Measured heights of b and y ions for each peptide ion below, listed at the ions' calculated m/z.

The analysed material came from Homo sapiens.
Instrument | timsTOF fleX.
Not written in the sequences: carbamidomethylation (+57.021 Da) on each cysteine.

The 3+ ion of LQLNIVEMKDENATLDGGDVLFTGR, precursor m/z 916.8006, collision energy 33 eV
-----
- 469.277   48 [b4]
- 480.257   27 [y4]
- 582.361   70 [b5]
- 593.341   27 [y5]
- 625.822   100 [y12(2+)]
- 661.341   70 [y13(2+)]
- 681.429   45 [b6]
- 692.409   42 [y6]
- 800.406   62 [b14(2+)]
- 807.436   97 [y7]
- 856.948   87 [b15(2+)]
- 864.457   58 [y8]
- 904.445   70 [y17(2+)]
- 914.461   35 [b16(2+)]
- 921.479   56 [y9]
- 941.512   27 [b8]
- 942.972   74 [b17(2+)]
- 969.965   35 [y18(2+)]
- 971.483   60 [b18(2+)]
- 1028.996   24 [b19(2+)]
- 1034.486   9 [y19(2+)]
- 1036.506   68 [y10]
- 1078.531   45 [b20(2+)]
- 1084.020   71 [y20(2+)]
- 1140.562   59 [y21(2+)]
- 1149.590   42 [y11]
- 1197.584   65 [y22(2+)]
- 1208.607   55 [b22(2+)]
- 1250.638   41 [y12]
- 1254.126   56 [y23(2+)]
- 1321.675   41 [y13]
-----

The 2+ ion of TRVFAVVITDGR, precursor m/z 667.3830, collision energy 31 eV
-----
- 561.299   51 [y5]
- 575.330   36 [b5]
- 674.398   39 [b6]
- 759.436   34 [y7]
- 773.467   65 [b7]
- 830.473   55 [y8]
- 886.551   19 [b8]
- 977.541   13 [y9]
- 1076.610   56 [y10]
- 1102.625   100 [b10]
-----

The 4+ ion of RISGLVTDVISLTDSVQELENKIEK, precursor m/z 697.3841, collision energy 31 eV
-----
- 414.246   29 [b4]
- 471.274   57 [b9(2+)]
- 527.330   47 [b5]
- 626.398   20 [b6]
- 658.856   58 [y11(2+)]
- 716.370   54 [y12(2+)]
- 727.446   60 [b7]
- 766.894   76 [y13(2+)]
- 823.436   86 [y14(2+)]
- 842.473   52 [b8]
- 866.952   100 [y15(2+)]
- 873.504   41 [y7]
- 923.494   58 [y16(2+)]
- 941.541   55 [b9]
- 973.028   70 [y17(2+)]
- 1002.547   50 [y8]
- 1054.625   38 [b10]
- 1130.600   63 [y20(2+)]
-----

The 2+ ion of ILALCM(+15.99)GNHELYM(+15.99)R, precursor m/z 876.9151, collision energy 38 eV
-----
- 298.213   100 [b3]
- 571.327   98 [b5]
- 598.302   45 [y4]
- 727.344   67 [y5]
- 978.446   39 [y7]
- 1026.486   59 [b9]
- 1342.534   51 [y10]
-----

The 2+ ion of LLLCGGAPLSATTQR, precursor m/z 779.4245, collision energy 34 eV
-----
- 340.259   21 [b3]
- 404.225   18 [y3]
- 500.290   25 [b4]
- 505.273   27 [y4]
- 557.312   15 [b5]
- 576.310   39 [y5]
- 614.333   17 [b6]
- 663.342   16 [y6]
- 685.370   39 [b7]
- 776.426   7 [y7]
- 782.423   9 [b8]
- 873.479   100 [y8]
- 895.507   16 [b9]
- 944.516   33 [y9]
- 982.539   30 [b10]
- 1001.537   10 [y10]
- 1053.576   7 [b11]
- 1058.559   38 [y11]
- 1218.590   25 [y12]
- 1255.672   21 [b13]
- 1331.674   11 [y13]
-----

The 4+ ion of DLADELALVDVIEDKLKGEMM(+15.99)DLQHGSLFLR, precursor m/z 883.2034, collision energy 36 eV
-----
- 229.118   19 [b2]
- 300.155   21 [b3]
- 415.182   56 [b4]
- 544.225   100 [b5]
- 657.309   57 [b6]
- 692.409   41 [y6]
- 728.346   42 [b7]
- 825.392   100 [y14(2+)]
- 829.468   49 [y7]
- 841.430   22 [b8]
- 940.499   47 [b9]
- 941.014   56 [b17(2+)]
- 957.526   20 [y8]
- 1034.046   82 [b19(2+)]
- 1185.637   57 [y10]
- 1188.606   42 [y20(2+)]
- 1345.188   12 [y23(2+)]
-----

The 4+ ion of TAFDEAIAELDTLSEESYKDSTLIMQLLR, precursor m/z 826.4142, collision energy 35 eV
-----
- 660.386   52 [y5]
- 748.351   100 [b7]
- 819.388   39 [b8]
- 886.554   45 [y7]
- 948.431   58 [b9]
- 987.602   23 [y8]
- 1061.515   60 [b10]
- 1064.054   76 [y18(2+)]
- 1178.109   34 [y20(2+)]
- 1242.630   31 [y21(2+)]
- 1334.691   10 [y23(2+)]
-----

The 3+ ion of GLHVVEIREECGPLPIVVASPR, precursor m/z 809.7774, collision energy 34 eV
-----
- 308.172   25 [b3]
- 407.240   32 [b4]
- 506.309   24 [b5]
- 529.309   52 [y5]
- 628.378   27 [y6]
- 690.340   48 [b12(2+)]
- 795.409   38 [b14(2+)]
- 838.515   40 [y8]
- 840.448   96 [y15(2+)]
- 896.991   100 [y16(2+)]
- 900.477   55 [b16(2+)]
- 961.512   32 [y17(2+)]
- 1011.046   27 [y18(2+)]
- 1060.580   56 [y19(2+)]
-----

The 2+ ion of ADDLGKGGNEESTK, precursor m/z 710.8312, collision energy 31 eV
-----
- 302.098   90 [b3]
- 464.235   36 [y4]
- 600.299   52 [b6]
- 707.321   48 [y6]
- 764.342   37 [y7]
- 821.364   77 [y8]
- 949.458   100 [y9]
- 957.427   52 [b10]
- 1006.480   54 [y10]
-----

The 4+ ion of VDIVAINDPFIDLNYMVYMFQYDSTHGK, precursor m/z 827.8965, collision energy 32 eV
-----
- 215.103   26 [b2]
- 328.187   21 [b3]
- 427.255   6 [b4]
- 442.241   30 [y4]
- 498.292   33 [b5]
- 611.376   100 [b6]
- 644.300   21 [y6]
- 688.801   13 [y11(2+)]
- 725.419   26 [b7]
- 738.335   42 [y12(2+)]
- 803.855   26 [y13(2+)]
- 807.363   22 [y7]
- 840.446   8 [b8]
- 885.387   34 [y14(2+)]
- 935.422   29 [y8]
- 937.499   6 [b9]
- 942.408   24 [y15(2+)]
- 998.950   97 [y16(2+)]
- 1056.464   36 [y17(2+)]
- 1082.490   17 [y9]
- 1084.567   37 [b10]
- 1113.006   26 [y18(2+)]
- 1213.531   27 [y10]
- 1235.066   36 [y20(2+)]
- 1312.678   14 [b12]
- 1349.601   19 [y22(2+)]
- 1376.594   34 [y11]
- 1425.762   16 [b13]
- 1475.662   23 [y12]
-----

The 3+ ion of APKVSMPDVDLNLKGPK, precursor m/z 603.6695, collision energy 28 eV
-----
- 301.187   41 [y3]
- 429.282   47 [y4]
- 492.298   64 [y9(2+)]
- 542.366   35 [y5]
- 598.338   97 [y11(2+)]
- 634.321   47 [b12(2+)]
- 656.409   39 [y6]
- 663.858   100 [y12(2+)]
- 707.374   66 [y13(2+)]
- 769.493   31 [y7]
- 783.421   28 [b15(2+)]
- 820.956   52 [y15(2+)]
- 884.520   61 [y8]
- 983.588   36 [y9]
- 1098.615   32 [y10]
- 1195.668   15 [y11]
- 1326.709   34 [y12]
-----

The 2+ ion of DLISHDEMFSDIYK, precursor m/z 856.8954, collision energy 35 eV
-----
- 423.260   39 [y3]
- 681.320   85 [b6]
- 772.388   45 [y6]
- 810.363   100 [b7]
- 941.403   35 [b8]
- 1032.471   100 [y8]
- 1088.472   30 [b9]
- 1147.498   13 [y9]
-----